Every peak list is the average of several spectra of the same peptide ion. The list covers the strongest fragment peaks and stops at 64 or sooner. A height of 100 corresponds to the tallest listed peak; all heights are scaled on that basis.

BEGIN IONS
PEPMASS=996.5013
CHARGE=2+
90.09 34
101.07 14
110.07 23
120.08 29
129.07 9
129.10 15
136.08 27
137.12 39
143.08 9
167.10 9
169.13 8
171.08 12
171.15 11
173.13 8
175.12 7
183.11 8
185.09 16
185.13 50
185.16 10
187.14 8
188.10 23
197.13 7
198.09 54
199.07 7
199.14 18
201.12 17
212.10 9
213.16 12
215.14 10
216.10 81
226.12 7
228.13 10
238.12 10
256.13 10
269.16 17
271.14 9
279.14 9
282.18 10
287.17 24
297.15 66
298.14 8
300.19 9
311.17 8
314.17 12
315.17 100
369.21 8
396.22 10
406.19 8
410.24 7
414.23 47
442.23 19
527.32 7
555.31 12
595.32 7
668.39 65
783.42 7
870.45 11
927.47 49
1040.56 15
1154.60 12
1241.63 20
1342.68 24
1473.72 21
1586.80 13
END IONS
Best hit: NTVVIMTSN[+0.9840]LGSDLIQ[+0.9840]ER
Confidence: highly likely, 85%
Other possibilities: another sequence or form [less likely, 15%]
Share of listed intensity explained: 36%; Backbone bonds with an ion: 5 of 17; Source protein: Chaperone protein ClpB (clpB, P63284); Taxon: Escherichia coli
Identified fragments:
175.12,y1
216.10,b2
315.17,b3
414.23,b4
527.32,b5
198.09,b2-H2O
199.07,b2-NH3
297.15,b3-H2O
298.14,b3-NH3
396.22,b4-H2O
188.10,a2
287.17,a3
282.18,internal TVV-H2O
300.19,internal TVV

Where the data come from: Organism: Escherichia coli. Fragmented by HCD.